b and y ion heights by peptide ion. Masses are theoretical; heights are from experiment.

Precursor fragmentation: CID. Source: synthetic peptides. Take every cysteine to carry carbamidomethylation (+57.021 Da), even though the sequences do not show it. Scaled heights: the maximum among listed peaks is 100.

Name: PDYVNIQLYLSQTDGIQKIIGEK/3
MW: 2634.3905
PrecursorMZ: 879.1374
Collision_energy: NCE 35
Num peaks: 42
280.176 1 y_5++
333.177 3 y_3+
376.150 11 b_3+
408.253 1 y_7++
446.261 4 y_4+
475.219 6 b_4+
493.306 11 y_9++
550.819 3 y_10++
559.345 2 y_5+
589.262 5 b_5+
601.343 5 y_11++
665.372 3 y_12++
687.440 12 y_6+
702.346 11 b_6+
708.888 9 y_13++
765.430 13 y_14++
815.499 19 y_7+
846.962 21 y_15++
903.504 17 y_16++
928.583 3 y_8+
943.488 4 b_8+
967.533 61 y_17++
985.604 12 y_9+
1024.075 26 y_18++
1081.097 100 y_19++
1100.631 5 y_10+
1106.552 4 b_9+
1130.631 30 y_20++
1180.628 3 b_21++
1201.679 15 y_11+
1212.163 56 y_21++
1219.636 4 b_10+
1245.150 4 b_22++
1269.676 17 y_22++
1306.668 1 b_11+
1329.737 2 y_12+
1416.769 3 y_13+
1434.726 1 b_12+
1529.853 2 y_14+
1650.801 3 b_14+
1692.917 1 y_15+
1707.822 1 b_15+

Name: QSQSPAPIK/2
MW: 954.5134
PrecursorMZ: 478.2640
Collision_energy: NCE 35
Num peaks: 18
147.113 7 y_1+
216.098 5 b_2+
260.197 2 y_2+
263.173 1 y_5++
344.156 4 b_3+
357.250 62 y_3+
370.719 4 y_7++
414.235 48 y_8++
428.287 7 y_4+
431.188 5 b_4+
525.340 100 y_5+
528.241 1 b_5+
599.278 7 b_6+
612.372 43 y_6+
696.331 1 b_7+
740.430 12 y_7+
809.415 9 b_8+
827.462 4 y_8+

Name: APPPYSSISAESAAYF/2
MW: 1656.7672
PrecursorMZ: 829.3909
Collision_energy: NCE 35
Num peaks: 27
266.150 1 b_3+
329.150 24 y_2+
363.203 1 b_4+
400.187 7 y_3+
471.224 4 y_4+
526.266 8 b_5+
558.256 17 y_5+
613.298 6 b_6+
687.298 13 y_6+
700.330 4 b_7+
758.336 6 y_7+
813.414 24 b_8+
845.368 9 y_8+
900.446 7 b_9+
958.452 4 y_9+
971.483 17 b_10+
1045.484 5 y_10+
1100.526 38 b_11+
1132.516 7 y_11+
1187.558 7 b_12+
1258.595 20 b_13+
1295.579 1 y_12+
1329.632 100 b_14+
1392.632 1 y_13+
1489.685 1 y_14+
1492.695 4 b_15+
1586.737 1 y_15+

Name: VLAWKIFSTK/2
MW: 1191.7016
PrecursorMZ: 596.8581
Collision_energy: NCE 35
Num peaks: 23
213.160 16 b_2+
248.160 3 y_2+
284.197 10 b_3+
298.176 2 y_5++
335.193 11 y_3+
356.231 1 b_6++
362.224 2 y_6++
429.765 1 b_7++
455.263 12 y_7++
470.276 6 b_4+
473.281 3 b_8++
482.261 19 y_4+
490.782 100 y_8++
547.324 57 y_9++
598.371 1 b_5+
711.455 9 b_6+
723.440 42 y_6+
858.524 8 b_7+
909.519 41 y_7+
945.556 4 b_8+
980.556 67 y_8+
1046.603 5 b_9+
1093.641 2 y_9+

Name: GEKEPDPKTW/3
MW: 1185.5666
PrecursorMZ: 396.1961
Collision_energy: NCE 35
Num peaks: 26
158.087 1 b_3++
187.071 22 b_2+
205.097 22 y_1+
222.608 1 b_4++
266.150 47 y_4++
271.134 3 b_5++
306.145 6 y_2+
315.166 4 b_3+
328.648 92 b_6++
372.190 15 y_6++
377.174 9 b_7++
434.240 4 y_3+
436.711 1 y_7++
441.222 2 b_8++
444.209 14 b_4+
491.746 15 b_9++
500.759 85 y_8++
531.293 100 y_4+
541.262 3 b_5+
565.280 3 y_9++
646.320 2 y_5+
656.289 12 b_6+
743.372 1 y_6+
753.341 1 b_7+
872.415 1 y_7+
881.436 1 b_8+

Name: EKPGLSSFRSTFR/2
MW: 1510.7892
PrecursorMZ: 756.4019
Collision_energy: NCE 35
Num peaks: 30
258.145 4 b_2+
322.187 5 y_2+
350.187 1 b_7++
355.198 7 b_3+
407.222 2 y_6++
412.219 2 b_4+
423.235 6 y_3+
450.738 2 y_7++
494.254 5 y_8++
510.267 12 y_4+
525.303 4 b_5+
545.288 4 b_10++
579.307 4 y_10++
595.812 3 b_11++
612.335 7 b_6+
627.833 100 y_11++
666.368 3 y_5+
669.346 6 b_12++
699.367 8 b_7+
813.437 3 y_6+
846.436 1 b_8+
900.469 3 y_7+
987.501 3 y_8+
1002.537 5 b_9+
1089.569 2 b_10+
1100.585 1 y_9+
1157.606 1 y_10+
1190.616 2 b_11+
1254.659 5 y_11+
1337.685 17 b_12+

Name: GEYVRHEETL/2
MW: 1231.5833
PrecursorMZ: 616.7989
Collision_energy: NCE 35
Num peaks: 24
187.071 1 b_2+
233.150 7 y_2+
303.156 1 b_5++
350.135 7 b_3+
362.192 1 y_3+
371.685 4 b_6++
392.701 1 y_6++
436.206 14 b_7++
442.235 2 y_7++
449.203 4 b_4+
491.235 1 y_4+
500.728 95 b_8++
523.767 35 y_8++
551.252 100 b_9++
588.288 2 y_9++
605.304 12 b_5+
628.294 6 y_5+
742.363 18 b_6+
784.395 18 y_6+
871.406 17 b_7+
883.463 9 y_7+
1000.448 15 b_8+
1046.526 5 y_8+
1101.496 1 b_9+

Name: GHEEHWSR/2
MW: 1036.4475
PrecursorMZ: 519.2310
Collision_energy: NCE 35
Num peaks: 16
175.119 12 y_1+
195.088 49 b_2+
227.090 3 b_4++
262.151 13 y_2+
293.148 1 y_4++
324.130 28 b_3+
422.191 4 y_6++
448.230 31 y_3+
453.173 25 b_4+
585.289 39 y_4+
590.232 18 b_5+
714.332 53 y_5+
776.311 15 b_6+
843.374 100 y_6+
863.343 6 b_7+
980.433 1 y_7+